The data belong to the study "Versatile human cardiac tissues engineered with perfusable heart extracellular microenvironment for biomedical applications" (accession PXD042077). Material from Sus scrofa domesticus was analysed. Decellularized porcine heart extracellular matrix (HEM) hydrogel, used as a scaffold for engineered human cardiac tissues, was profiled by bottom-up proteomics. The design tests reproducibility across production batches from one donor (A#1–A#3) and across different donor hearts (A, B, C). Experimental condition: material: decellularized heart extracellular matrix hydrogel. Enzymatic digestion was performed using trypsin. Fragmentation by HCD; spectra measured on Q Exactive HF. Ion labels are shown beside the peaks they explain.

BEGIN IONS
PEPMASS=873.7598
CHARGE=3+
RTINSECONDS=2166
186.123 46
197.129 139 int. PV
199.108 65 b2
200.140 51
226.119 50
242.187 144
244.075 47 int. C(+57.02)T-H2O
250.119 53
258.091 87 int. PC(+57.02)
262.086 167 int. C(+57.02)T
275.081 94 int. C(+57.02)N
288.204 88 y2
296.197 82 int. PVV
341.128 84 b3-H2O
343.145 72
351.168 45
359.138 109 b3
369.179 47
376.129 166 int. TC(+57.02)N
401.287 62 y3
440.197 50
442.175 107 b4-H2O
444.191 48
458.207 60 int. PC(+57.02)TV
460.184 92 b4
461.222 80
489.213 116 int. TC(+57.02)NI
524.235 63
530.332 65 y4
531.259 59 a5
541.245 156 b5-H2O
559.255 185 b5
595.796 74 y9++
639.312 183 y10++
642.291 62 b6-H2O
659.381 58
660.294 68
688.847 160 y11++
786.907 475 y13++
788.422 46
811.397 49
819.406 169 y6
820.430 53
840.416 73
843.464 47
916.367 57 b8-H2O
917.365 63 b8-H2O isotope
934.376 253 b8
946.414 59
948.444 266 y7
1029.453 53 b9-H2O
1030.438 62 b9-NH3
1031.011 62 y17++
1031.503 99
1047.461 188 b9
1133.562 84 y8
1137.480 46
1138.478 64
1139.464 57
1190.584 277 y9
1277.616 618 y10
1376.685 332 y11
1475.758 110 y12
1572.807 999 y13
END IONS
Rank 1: TPC(+57.02)TVTC(+57.02)NIPVVSGK(+57.02)EC(+57.02)EEIIR
Certainty: strong, 85%
Modified residues: carbamidomethylation on C3, carbamidomethylation on C7, carbamidomethylation on K15 and carbamidomethylation on C17 | Chemical formula: C108H183N31O38S3 | Explained intensity: 82% | Bond coverage: 16 of 21